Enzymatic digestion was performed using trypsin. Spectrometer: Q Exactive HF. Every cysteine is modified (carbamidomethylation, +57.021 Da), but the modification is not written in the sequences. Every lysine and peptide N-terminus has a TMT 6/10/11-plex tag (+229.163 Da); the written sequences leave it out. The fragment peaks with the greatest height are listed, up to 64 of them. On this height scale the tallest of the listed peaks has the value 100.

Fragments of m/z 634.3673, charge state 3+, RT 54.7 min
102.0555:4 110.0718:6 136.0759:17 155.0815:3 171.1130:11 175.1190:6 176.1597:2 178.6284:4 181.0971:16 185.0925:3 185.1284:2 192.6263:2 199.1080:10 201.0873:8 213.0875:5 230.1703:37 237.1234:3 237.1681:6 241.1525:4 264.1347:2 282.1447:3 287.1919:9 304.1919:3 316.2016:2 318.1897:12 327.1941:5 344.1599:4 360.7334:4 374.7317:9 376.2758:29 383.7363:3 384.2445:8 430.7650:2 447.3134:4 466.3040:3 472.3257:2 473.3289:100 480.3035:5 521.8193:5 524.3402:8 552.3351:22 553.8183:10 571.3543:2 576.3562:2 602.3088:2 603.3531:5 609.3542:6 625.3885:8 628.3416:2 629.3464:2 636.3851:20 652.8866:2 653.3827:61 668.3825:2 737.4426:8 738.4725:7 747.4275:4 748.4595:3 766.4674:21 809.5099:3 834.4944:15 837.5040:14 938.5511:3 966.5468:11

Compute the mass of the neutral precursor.
By the relation M = (m/z − 1.00728) × 3, M is 1900.080 Da.

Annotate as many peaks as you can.
y(1) 376.2758, y(2) 473.3289, y(2)(2+) 237.1681, y(4) 737.4426, y(5) 834.4944, b(1) 287.1919, b(2) 384.2445, b(4) 552.3351, b(5) 653.3827, b(6) 766.4674, b(7) 837.5040, b(8) 966.5468, b(6)-18 748.4595, a(4) 524.3402, a(5) 625.3885, a(6) 738.4725, a(7) 809.5099, a(8) 938.5511, int TP-28 171.1130, int TP-18 181.0971, int LA 185.1284, int TP 199.1080, int AE 201.0873, immonium E 102.0555, immonium Y 136.0759, cleaved tag 230.1703

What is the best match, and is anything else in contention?
  GPPATLAETPTYPK (0.99)

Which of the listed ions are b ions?
b1, b2, b4, b5, b6, b7 and b8.

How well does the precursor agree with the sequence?
Theoretical m/z = 634.3643, thus error = +4.7 ppm.

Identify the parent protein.
Nascent polypeptide-associated complex subunit alpha, muscle-specific form (Naca, P70670), residues 968 to 981.

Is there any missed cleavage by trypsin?
None present.